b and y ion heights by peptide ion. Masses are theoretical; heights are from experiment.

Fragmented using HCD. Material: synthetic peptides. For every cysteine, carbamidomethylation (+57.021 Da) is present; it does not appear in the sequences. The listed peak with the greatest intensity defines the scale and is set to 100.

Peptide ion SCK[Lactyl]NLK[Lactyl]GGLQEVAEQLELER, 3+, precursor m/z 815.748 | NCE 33
```
175.119 [27] "y(1)"
248.070 [49] "b(2)"
304.162 [10] "y(2)"
417.246 [12] "y(3)"
546.288 [12] "y(4)"
659.372 [8] "y(5)"
787.431 [14] "y(6)"
875.429 [4] "b(6)"
916.473 [24] "y(7)"
932.451 [100] "b(7)"
987.511 [66] "y(8)"
1086.579 [26] "y(9)"
1215.622 [28] "y(10)"
1343.680 [14] "y(11)"
```

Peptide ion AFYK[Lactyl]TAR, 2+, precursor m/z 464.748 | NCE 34
```
175.119 [30] "y(1)"
219.113 [11] "b(2)"
246.156 [7] "y(2)"
274.164 [1] "y(4)(2+)"
347.204 [30] "y(3)"
355.695 [9] "y(5)(2+)"
429.229 [2] "y(6)(2+)"
547.320 [53] "y(4)"
710.383 [100] "y(5)"
857.452 [6] "y(6)"
```

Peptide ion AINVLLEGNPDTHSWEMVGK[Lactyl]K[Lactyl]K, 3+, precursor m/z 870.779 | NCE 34
```
147.113 [19] "y(1)"
185.128 [33] "b(2)"
299.171 [100] "b(3)"
347.229 [45] "y(2)"
398.240 [57] "b(4)"
482.263 [3] "y(7)(2+)"
511.324 [18] "b(5)"
547.345 [10] "y(3)"
604.366 [59] "y(4)"
624.408 [4] "b(6)"
687.348 [3] "y(10)(2+)"
703.435 [15] "y(5)"
737.872 [7] "y(11)(2+)"
795.385 [3] "y(12)(2+)"
834.475 [17] "y(6)"
843.911 [40] "y(13)(2+)"
900.933 [5] "y(14)(2+)"
929.444 [26] "y(15)(2+)"
963.518 [19] "y(7)"
993.965 [20] "y(16)(2+)"
1050.507 [28] "y(17)(2+)"
1107.049 [20] "y(18)(2+)"
1149.597 [20] "y(8)"
1156.583 [6] "y(19)(2+)"
1236.629 [31] "y(9)"
1237.642 [21] "b(12)"
1373.688 [12] "y(10)"
1374.701 [11] "b(13)"
1474.736 [12] "y(11)"
1686.816 [18] "y(13)"
```

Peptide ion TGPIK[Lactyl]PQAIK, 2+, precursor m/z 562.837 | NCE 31
```
147.113 [26] "y(1)"
159.076 [9] "b(2)"
256.129 [13] "b(3)"
260.197 [5] "y(2)"
331.234 [8] "y(3)"
369.213 [6] "b(4)"
378.734 [1] "y(6)(2+)"
433.243 [1] "b(8)(2+)"
435.276 [4] "y(7)(2+)"
459.293 [3] "y(4)"
483.803 [100] "y(8)(2+)"
512.313 [16] "y(9)(2+)"
556.345 [75] "y(5)"
569.329 [8] "b(5)"
666.382 [1] "b(6)"
756.461 [47] "y(6)"
794.441 [1] "b(7)"
865.478 [2] "b(8)"
869.545 [12] "y(7)"
966.598 [8] "y(8)"
978.562 [1] "b(9)"
1023.620 [2] "y(9)"
```

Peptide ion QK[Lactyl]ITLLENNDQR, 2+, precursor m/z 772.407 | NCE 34
```
175.119 [100] "y(1)"
303.178 [23] "y(2)"
329.182 [11] "b(2)"
385.245 [7] "b(6)(2+)"
646.290 [11] "y(5)"
775.333 [12] "y(6)"
888.417 [14] "y(7)"
1001.501 [12] "y(8)"
1102.549 [26] "y(9)"
1215.633 [18] "y(10)"
```

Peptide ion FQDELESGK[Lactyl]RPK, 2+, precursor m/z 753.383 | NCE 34
```
147.113 [29] "y(1)"
244.166 [15] "y(2)"
276.134 [46] "b(2)"
391.161 [29] "b(3)"
400.267 [11] "y(3)"
520.204 [11] "b(4)"
615.820 [10] "y(10)(2+)"
633.288 [4] "b(5)"
657.404 [19] "y(5)"
679.849 [10] "y(11)(2+)"
744.436 [59] "y(6)"
762.330 [5] "b(6)"
873.479 [60] "y(7)"
986.563 [43] "y(8)"
1115.605 [23] "y(9)"
1230.632 [100] "y(10)"
1262.601 [9] "b(10)"
1359.654 [7] "b(11)"
```

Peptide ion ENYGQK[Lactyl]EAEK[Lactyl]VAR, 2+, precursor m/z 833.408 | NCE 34
```
175.119 [23] "y(1)"
244.093 [42] "b(2)"
246.156 [30] "y(2)"
345.224 [24] "y(3)"
407.156 [4] "b(3)"
464.178 [2] "b(4)"
537.793 [3] "y(8)(2+)"
545.341 [30] "y(4)"
592.236 [3] "b(5)"
630.333 [1] "y(10)(2+)"
661.299 [1] "b(10)(2+)"
674.383 [29] "y(5)"
711.865 [4] "y(11)(2+)"
745.420 [68] "y(6)"
792.352 [3] "b(6)"
874.463 [100] "y(7)"
1074.579 [98] "y(8)"
1202.638 [21] "y(9)"
1259.659 [86] "y(10)"
1422.722 [17] "y(11)"
```

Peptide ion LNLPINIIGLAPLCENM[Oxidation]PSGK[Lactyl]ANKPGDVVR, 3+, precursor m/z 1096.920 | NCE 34
```
175.119 [35] "y(1)"
228.134 [95] "b(2)"
274.187 [5] "y(2)"
341.218 [24] "b(3)"
373.256 [34] "y(3)"
438.271 [63] "b(4)"
488.283 [4] "y(4)"
545.304 [2] "y(5)"
551.355 [16] "b(5)"
642.357 [100] "y(6)"
665.398 [11] "b(6)"
698.881 [8] "y(13)(2+)"
770.452 [16] "y(7)"
772.398 [3] "y(14)(2+)"
778.482 [11] "b(7)"
884.495 [18] "y(8)"
955.532 [28] "y(9)"
1155.648 [8] "y(10)"
1167.613 [7] "b(21)(2+)"
1199.596 [4] "y(22)(2+)"
1212.670 [16] "y(11)"
1299.702 [7] "y(12)"
1396.754 [73] "y(13)"
1426.244 [43] "y(26)(2+)"
1508.286 [12] "b(28)(2+)"
1543.790 [4] "y(14)"
1657.833 [5] "y(15)"
```

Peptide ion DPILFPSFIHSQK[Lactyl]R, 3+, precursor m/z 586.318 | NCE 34
```
175.119 [9] "y(1)"
213.087 [31] "b(2)"
252.150 [1] "y(3)(2+)"
326.171 [40] "b(3)"
364.196 [16] "y(5)(2+)"
375.235 [3] "y(2)"
420.738 [4] "y(6)(2+)"
439.255 [12] "b(4)"
494.272 [9] "y(7)(2+)"
503.294 [6] "y(3)"
537.788 [13] "y(8)(2+)"
586.315 [100] "y(9)(2+)"
586.324 [100] "b(5)"
590.326 [41] "y(4)"
659.849 [36] "y(10)(2+)"
716.391 [4] "y(11)(2+)"
727.385 [72] "y(5)"
772.933 [1] "y(12)(2+)"
840.469 [24] "y(6)"
987.537 [14] "y(7)"
1074.569 [24] "y(8)"
1171.622 [36] "y(9)"
1318.690 [3] "y(10)"
```

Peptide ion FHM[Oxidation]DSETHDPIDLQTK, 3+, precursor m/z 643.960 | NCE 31
```
147.113 [100] "y(1)"
248.160 [14] "y(2)"
274.102 [1] "b(4)(2+)"
285.135 [66] "b(2)"
359.211 [2] "y(6)(2+)"
376.219 [6] "y(3)"
407.737 [5] "y(7)(2+)"
432.170 [5] "b(3)"
489.303 [14] "y(4)"
501.193 [7] "b(8)(2+)"
533.780 [4] "y(9)(2+)"
547.197 [5] "b(4)"
558.706 [28] "b(9)(2+)"
584.304 [5] "y(10)(2+)"
604.330 [77] "y(5)"
607.233 [5] "b(10)(2+)"
634.229 [1] "b(5)"
717.414 [1] "y(6)"
721.288 [9] "b(12)(2+)"
749.855 [6] "y(13)(2+)"
763.272 [3] "b(6)"
777.830 [3] "b(13)(2+)"
814.467 [62] "y(7)"
823.372 [24] "y(14)(2+)"
864.319 [11] "b(7)"
929.494 [15] "y(8)"
1001.378 [2] "b(8)"
1066.553 [5] "y(9)"
1116.405 [7] "b(9)"
1167.600 [2] "y(10)"
1383.675 [1] "y(12)"
```